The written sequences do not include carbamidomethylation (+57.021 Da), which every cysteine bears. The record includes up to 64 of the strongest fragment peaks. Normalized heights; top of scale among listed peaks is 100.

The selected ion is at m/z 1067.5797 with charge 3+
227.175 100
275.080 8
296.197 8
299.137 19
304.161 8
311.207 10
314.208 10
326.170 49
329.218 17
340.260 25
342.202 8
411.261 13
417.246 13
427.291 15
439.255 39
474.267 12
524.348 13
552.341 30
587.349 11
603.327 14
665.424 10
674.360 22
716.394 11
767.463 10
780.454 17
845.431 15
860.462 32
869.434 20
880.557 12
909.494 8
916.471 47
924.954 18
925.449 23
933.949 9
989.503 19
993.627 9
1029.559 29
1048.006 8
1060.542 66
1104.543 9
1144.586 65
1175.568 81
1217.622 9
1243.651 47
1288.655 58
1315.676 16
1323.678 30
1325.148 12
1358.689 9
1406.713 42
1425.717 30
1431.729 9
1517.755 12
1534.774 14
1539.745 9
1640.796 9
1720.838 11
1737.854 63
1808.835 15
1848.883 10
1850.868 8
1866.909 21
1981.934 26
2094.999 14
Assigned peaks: b2 (227.175), internal LLS-18 (296.197), y2 (304.161), internal LSK-18 (311.207), internal LLS (314.208), internal PDI (326.170), internal LSK (329.218), b3 (340.260), internal DIL (342.202), y3 (417.246), b4 (427.291), internal PDIL (439.255), internal PDILL (552.341), y4 (603.327), internal PDILLL (665.424), y5 (674.360), b7 (767.463), y7 (860.462), y15^2 (869.434), b8 (880.557), y16-18^2 (924.954), y16-17^2 (925.449), y16^2 (933.949), y8 (989.503), b9 (993.627), y18^2 (1048.006), y9 (1060.542), y19^2 (1104.543), y10 (1175.568), y21^2 (1217.622), y11 (1288.655), y23^2 (1323.678), y12 (1425.717), y13 (1539.745), y14 (1640.796), y15-17 (1720.838), y15 (1737.854), y16-18 (1848.883), y16 (1866.909), y17 (1981.934), y18 (2094.999)
Sequence: LLLSKPDILLLDEPTNHLDAESVAWLER (almost certain, 99%)
Modified residues: none
Chemical formula: C145H234N36O45
Monoisotopic mass: 3199.7129 Da
Share of listed intensity explained: 69%
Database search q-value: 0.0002
Precursor neutral mass: 3199.717 Da

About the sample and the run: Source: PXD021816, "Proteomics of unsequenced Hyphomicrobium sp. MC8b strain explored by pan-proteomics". Sample source (organism): Hyphomicrobium sp. MC8b. The sample: strain: MC8b; material: cells; medium: mineral minimal medium; time: exponential phase; genome: PRJEB40967. The protein sample was treated with trypsin for digestion. The measurements were made on Q Exactive HF.